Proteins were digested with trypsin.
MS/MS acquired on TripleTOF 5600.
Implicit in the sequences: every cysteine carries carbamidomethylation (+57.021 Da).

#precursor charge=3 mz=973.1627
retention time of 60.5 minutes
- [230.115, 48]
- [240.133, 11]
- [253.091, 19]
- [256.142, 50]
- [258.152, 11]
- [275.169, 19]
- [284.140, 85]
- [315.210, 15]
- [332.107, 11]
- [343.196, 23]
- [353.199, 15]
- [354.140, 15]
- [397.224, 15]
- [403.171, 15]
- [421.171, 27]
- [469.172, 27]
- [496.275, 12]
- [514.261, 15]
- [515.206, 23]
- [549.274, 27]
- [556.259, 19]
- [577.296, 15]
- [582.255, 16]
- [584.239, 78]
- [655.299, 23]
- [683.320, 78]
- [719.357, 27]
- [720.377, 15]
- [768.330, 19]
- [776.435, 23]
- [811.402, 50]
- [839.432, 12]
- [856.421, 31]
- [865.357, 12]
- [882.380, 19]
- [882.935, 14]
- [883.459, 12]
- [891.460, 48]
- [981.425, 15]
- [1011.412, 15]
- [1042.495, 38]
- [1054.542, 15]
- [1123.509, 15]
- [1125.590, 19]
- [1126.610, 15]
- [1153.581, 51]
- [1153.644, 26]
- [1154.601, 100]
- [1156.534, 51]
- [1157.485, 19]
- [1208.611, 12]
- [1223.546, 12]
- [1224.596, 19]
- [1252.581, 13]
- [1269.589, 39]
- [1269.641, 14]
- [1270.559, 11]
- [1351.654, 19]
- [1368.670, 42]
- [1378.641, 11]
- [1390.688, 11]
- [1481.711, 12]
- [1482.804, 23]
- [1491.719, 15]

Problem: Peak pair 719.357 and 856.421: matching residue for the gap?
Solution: The step is 137.064; histidine (H) has residue mass 137.059 and matches it.

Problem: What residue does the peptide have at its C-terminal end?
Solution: Lysine, written K.

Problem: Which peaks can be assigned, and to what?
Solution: b3 = 230.12, y2 = 275.17, TDD internal = 332.11, b4 = 343.20, HTD internal = 354.14, PWI internal = 397.22, b11^2 = 577.30, y6 = 719.36, b8 = 776.44, y7 = 856.42, y15^2 = 882.94, b9 = 891.46, y9 = 1042.50, b10 = 1054.54, b11 = 1153.58, y10 = 1156.53, y11-NH3 = 1252.58, y11 = 1269.59, y12-NH3 = 1351.65, y12 = 1368.67

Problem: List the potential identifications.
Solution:
#1 TGALKPAHDYVPWIVINGEHTDDLQK (near certain)